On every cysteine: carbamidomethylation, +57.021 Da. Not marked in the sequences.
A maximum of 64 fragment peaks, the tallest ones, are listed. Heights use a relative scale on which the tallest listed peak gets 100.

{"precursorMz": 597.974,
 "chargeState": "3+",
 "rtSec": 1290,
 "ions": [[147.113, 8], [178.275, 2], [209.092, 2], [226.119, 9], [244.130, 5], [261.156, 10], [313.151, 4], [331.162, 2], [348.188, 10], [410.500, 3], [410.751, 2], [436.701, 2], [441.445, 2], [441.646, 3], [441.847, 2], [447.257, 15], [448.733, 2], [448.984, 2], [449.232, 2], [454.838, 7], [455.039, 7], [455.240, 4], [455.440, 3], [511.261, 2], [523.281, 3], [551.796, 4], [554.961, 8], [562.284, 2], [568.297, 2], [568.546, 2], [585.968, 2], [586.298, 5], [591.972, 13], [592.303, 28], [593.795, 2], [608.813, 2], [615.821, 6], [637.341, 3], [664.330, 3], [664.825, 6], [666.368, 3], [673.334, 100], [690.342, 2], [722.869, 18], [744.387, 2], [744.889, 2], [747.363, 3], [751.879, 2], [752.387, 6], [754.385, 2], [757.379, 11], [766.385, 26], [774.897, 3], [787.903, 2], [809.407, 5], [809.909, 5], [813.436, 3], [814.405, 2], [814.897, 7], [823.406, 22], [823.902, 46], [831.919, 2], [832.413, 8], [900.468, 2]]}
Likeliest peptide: ERQRLFSQGQDVSNK (prob. 0.99)
Modifications: none
Monoisotopic mass: 1790.9024 Da
Share of listed intensity explained: 67%
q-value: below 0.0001
Observed mass: 1790.900 Da
Stretches of unproven order: R2-Q8
Marked peaks:
ion	m/z
y1+	147.113
y2+	261.156
y3+	348.188
y4+	447.257
y5+	562.284
y6+	690.342
y7+	747.363
y14+++	554.961
b8++	523.281
b9++	551.796
b10++	615.821
b11++	673.334
b12++	722.869
b13++	766.385
b14++	823.406
y2-NH3+	244.130
y3-NH3+	331.162
y13-H2O++	744.889
b5-NH3+	666.368
b6-NH3+	813.436
b7-NH3+	900.468
b11-H2O++	664.330
b11-NH3++	664.825
b13-H2O++	757.379
b14-H2O++	814.405
b14-NH3++	814.897
precursor-H2O+++	591.972
precursor-NH3+++	592.303

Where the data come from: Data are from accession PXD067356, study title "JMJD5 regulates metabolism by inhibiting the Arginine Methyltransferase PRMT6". The study's record names Homo sapiens and Mus musculus. Experimental condition: genotype: JMJD5 wild type. The enzyme used for digestion was trypsin. The spectra come from Orbitrap Fusion Lumos, and fragmentation was by HCD.